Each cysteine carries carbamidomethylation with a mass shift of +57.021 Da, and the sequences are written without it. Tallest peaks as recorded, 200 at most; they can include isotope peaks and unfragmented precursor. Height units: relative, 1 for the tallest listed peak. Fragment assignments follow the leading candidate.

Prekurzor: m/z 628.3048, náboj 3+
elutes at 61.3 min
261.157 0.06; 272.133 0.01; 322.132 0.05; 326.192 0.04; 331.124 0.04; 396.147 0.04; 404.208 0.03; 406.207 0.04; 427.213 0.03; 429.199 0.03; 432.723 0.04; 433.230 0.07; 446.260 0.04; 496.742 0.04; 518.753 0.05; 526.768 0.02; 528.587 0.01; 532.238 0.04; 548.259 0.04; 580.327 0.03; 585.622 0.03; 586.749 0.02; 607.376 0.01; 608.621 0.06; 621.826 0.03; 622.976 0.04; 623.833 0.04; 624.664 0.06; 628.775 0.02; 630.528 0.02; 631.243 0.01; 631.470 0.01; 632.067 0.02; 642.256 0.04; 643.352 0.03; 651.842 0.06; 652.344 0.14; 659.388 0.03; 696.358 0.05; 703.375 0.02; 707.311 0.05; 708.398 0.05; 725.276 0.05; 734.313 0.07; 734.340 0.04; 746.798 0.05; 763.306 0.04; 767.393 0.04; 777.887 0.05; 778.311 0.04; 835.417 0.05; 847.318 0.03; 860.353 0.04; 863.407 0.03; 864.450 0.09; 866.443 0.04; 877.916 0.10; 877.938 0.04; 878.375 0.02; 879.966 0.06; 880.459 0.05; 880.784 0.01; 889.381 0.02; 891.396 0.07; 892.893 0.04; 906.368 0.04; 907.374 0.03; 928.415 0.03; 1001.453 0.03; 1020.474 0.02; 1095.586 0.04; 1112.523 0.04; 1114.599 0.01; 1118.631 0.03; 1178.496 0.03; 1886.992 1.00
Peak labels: 331.12 -> b4, 432.72 -> y8(2+), 446.26 -> y4, 621.83 -> y11(2+), 696.36 -> y6, 767.39 -> y7, 864.45 -> y8, 877.92 -> y15(2+), 878.38 -> a8, 906.37 -> b8, 907.37 -> b8 isotope, 1001.45 -> b9-H2O, 1114.60 -> y10
Best hit: GASDFYQHIPASYLN[Deamidated]AK - medium, 80%

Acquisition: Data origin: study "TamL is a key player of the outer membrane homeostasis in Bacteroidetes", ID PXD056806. Source organism: Flavobacterium johnsoniae. Conditions of this sample: medium: CYE medium. Enzymatic digestion was performed using trypsin. The measurements were made on timsTOF Pro.